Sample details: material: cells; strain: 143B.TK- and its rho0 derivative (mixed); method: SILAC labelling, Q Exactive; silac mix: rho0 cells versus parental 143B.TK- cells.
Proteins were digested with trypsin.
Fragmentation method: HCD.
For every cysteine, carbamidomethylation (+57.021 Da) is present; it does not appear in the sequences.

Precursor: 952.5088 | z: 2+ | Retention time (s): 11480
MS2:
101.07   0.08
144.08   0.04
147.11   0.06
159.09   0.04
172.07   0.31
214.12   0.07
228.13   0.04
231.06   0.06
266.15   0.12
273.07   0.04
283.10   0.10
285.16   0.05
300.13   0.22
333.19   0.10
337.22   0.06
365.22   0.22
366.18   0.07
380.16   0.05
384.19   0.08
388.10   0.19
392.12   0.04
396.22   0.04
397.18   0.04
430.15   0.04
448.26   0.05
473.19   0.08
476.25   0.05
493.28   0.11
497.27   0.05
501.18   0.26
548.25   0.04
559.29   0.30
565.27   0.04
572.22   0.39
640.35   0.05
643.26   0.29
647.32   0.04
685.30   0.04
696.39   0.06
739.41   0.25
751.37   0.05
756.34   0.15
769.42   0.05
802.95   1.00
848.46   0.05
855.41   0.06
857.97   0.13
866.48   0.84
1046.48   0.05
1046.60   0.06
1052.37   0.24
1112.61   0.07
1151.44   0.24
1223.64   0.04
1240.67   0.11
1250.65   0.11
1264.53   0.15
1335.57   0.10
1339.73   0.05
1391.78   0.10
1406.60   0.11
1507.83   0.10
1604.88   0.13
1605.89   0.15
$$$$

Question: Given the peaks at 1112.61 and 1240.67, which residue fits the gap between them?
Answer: The spacing comes out at 128.06. That corresponds to glutamine (Q), residue mass 128.06.

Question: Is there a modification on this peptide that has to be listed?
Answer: Yes, namely carbamylation on the N-terminus.

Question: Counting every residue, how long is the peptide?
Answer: Number of residues: 16.

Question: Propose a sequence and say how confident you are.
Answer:
  [Carbamyl]-QQPPAVQFVPPLPEWK (99%)

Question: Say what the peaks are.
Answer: y14^2 = 802.95 | y7 = 866.48 | b1 = 172.07 | y4 = 559.29 | internal PPAV = 365.22 | b2 = 300.13 | y14+i = 1605.89 | y14 = 1604.88 | y15-18^2 = 857.97 | internal PPA = 266.15 | y10 = 1240.67 | internal PPAVQ = 493.28 | b2-17 = 283.10 | y2 = 333.19 | y13 = 1507.83 | immonium Q = 101.07 | y9 = 1112.61 | y1 = 147.11 | y11 = 1339.73 | y6 = 769.42 | internal PPAVQF = 640.35 | b3-17 = 380.16 | y7-18 = 848.46 | b5-17 = 548.25 | b5 = 565.27 | a1 = 144.08 | internal VQ = 228.13 | b6-17 = 647.32 | y10-17 = 1223.64 | immonium W = 159.09 | internal PAVQ = 396.22 | b3 = 397.18